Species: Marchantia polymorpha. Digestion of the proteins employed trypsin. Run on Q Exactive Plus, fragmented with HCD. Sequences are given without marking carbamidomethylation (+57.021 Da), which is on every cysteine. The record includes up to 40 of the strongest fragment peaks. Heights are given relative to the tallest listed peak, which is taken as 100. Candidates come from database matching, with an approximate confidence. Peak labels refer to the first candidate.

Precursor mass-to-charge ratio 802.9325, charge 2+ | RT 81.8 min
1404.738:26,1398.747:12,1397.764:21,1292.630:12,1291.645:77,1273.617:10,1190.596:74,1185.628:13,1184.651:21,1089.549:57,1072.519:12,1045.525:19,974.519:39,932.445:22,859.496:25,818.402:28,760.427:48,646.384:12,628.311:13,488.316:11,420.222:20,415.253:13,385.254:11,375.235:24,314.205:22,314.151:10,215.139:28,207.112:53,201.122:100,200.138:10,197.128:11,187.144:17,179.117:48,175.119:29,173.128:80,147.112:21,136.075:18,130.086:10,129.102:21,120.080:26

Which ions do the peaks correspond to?
175.119 y1; 375.235 y3; 488.316 y4; 646.384 y6; 760.427 y7; 859.496 y8; 974.519 y9; 1089.549 y10; 1190.596 y11; 1291.645 y12; 1404.738 y13; 201.122 b2; 314.205 b3; 415.253 b4; 1072.519 y10-NH3; 173.128 a2; 187.144 int. LT-CO; 197.128 int. LT-H2O; 215.139 int. LT

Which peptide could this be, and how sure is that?
SILTTDDVNSALSLR (confidence 90%)

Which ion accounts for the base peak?
That peak, m/z 201.122, is b2: the first 2 residues (SI), charge 1+.

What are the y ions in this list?
y1, y3, y4, y6, y7, y8, y9, y10, y11, y12 and y13.